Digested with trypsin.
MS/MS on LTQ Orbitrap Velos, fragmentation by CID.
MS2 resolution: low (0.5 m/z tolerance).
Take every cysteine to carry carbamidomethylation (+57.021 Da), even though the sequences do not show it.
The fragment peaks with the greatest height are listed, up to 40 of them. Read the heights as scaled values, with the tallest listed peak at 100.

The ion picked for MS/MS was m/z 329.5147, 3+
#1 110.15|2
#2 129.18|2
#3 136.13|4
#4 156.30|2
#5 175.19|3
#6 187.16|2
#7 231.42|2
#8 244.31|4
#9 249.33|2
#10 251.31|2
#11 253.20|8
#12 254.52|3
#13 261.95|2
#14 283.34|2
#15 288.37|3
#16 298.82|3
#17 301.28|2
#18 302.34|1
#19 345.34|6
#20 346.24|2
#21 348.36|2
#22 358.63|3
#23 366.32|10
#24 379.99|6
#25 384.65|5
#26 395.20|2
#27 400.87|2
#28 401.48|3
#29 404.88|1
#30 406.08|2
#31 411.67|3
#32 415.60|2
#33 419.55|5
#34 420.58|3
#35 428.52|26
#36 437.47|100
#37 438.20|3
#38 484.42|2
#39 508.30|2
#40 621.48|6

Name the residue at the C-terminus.
K = lysine.

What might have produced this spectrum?
IDHLYTPK, probability 99%

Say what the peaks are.
129.18 y1-H2O, 136.13 Imm-Y, 244.31 y2, 345.34 y3, 366.32 b3, 379.99 y6++, 428.52 y7-H2O++, 437.47 y7++, 621.48 y5

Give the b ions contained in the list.
b3.

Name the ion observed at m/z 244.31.
m/z 244.31 is labelled y2, which refers to the last 2 residues (PK), charge 1+.